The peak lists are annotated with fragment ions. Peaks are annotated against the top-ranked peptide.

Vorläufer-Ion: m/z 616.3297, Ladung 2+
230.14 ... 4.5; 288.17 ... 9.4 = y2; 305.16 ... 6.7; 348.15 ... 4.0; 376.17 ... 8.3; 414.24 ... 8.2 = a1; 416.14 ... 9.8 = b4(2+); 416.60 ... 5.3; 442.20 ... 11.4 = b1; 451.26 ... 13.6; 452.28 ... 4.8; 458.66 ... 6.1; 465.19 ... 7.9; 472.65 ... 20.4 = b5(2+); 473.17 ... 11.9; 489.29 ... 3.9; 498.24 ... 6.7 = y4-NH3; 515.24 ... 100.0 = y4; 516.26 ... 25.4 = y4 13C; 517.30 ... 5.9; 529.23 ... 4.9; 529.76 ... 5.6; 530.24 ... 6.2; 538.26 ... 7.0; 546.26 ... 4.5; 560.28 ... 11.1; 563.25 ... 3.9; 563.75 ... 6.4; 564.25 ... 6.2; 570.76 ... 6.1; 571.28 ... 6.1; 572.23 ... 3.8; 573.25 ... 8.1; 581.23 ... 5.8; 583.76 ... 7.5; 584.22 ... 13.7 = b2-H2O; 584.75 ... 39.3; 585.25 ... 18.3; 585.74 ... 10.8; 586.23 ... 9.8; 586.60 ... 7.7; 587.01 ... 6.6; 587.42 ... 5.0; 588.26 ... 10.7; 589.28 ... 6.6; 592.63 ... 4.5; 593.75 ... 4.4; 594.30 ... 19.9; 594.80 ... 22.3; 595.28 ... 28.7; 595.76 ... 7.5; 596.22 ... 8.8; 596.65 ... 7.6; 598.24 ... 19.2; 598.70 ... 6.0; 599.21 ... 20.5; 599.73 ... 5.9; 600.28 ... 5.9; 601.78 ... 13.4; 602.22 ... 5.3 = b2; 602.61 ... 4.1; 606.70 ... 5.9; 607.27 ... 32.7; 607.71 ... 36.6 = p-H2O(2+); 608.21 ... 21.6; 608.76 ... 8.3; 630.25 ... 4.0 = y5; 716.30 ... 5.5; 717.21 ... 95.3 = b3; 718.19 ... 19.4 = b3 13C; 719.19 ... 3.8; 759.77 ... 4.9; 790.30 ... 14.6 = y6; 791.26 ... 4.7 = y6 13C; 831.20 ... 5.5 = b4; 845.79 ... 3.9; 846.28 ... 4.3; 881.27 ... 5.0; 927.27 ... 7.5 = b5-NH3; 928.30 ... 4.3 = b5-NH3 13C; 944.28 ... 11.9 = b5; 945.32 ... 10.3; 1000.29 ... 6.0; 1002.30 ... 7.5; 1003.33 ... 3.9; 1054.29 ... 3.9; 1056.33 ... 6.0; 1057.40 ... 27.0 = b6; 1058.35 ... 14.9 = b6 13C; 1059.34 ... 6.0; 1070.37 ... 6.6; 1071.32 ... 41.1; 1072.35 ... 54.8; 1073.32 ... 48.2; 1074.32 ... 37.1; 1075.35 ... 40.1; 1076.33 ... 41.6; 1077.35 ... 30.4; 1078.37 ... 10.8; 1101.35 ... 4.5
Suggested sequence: (tmtpro)-HC(cam)DNLLR
Confidence: fairly confident, 95%
PTMs: a TMTpro tag on the N-terminus and carbamidomethylation on C2
Molecular formula: C45[13C]7H87N15[15N]2O15S
Theoretical neutral mass: 1230.6464 Da
Intensity explained: 33%
Cleavages seen: 6 of 6
Measured neutral mass: 1230.645 Da
Stretches of unproven order: none

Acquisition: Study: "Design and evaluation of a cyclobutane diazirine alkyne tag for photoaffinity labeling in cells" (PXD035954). The sample analysed here came from Homo sapiens. Proteolytic enzyme: trypsin. How were the spectra acquired? On Orbitrap Fusion Lumos, using CID. Fragment masses are of low resolution, good to about 0.5 m/z.